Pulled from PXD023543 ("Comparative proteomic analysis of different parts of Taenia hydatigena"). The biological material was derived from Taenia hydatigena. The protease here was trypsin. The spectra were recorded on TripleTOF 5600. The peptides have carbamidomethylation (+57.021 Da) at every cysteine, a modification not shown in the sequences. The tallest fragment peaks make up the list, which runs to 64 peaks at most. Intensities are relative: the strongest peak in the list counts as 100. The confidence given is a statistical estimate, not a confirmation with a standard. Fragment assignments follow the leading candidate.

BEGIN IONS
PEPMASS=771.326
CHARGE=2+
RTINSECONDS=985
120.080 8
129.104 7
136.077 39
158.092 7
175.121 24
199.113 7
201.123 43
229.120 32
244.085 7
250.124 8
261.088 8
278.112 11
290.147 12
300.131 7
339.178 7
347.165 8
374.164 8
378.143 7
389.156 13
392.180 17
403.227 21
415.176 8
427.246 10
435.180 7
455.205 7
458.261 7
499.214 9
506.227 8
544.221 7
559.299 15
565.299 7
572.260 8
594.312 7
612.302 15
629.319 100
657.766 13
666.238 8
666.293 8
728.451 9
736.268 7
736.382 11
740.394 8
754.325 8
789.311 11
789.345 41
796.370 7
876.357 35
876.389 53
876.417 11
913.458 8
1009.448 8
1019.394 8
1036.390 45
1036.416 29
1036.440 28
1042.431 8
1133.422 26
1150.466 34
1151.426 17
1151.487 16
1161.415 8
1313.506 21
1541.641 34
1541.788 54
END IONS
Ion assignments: y1 +R 175.12, y2 +D 290.15, y3 +L 403.23, y5 +PE 629.32, y6 +C 789.35, y7 +S 876.39, y8 +C 1036.42, y9 +N 1150.47, y10 +Y 1313.51, b2 +DL 229.12, b3 +Y 392.18, b4 +N 506.23, y1-NH3 158.09, y5-NH3 612.30, y8-NH3 1019.39, y9-NH3 1133.42, b3-H2O 374.16, b6-NH3 736.27, a2 201.12, prec 1541.64, internal YN 278.11, imm Y 136.08
Best candidate: DLYNCSCPELDR
Conf.: 0.90
Calculated monoisotopic mass: 1540.6286 Da
Matched intensity: 54%
Bond coverage: 9 of 11
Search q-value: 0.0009
Protein: N-acetylgalactosamine kinase (TcWFU_006237, A0ABR4Q0K1)
Protein positions: 406-417
Neutral mass: 1540.637 Da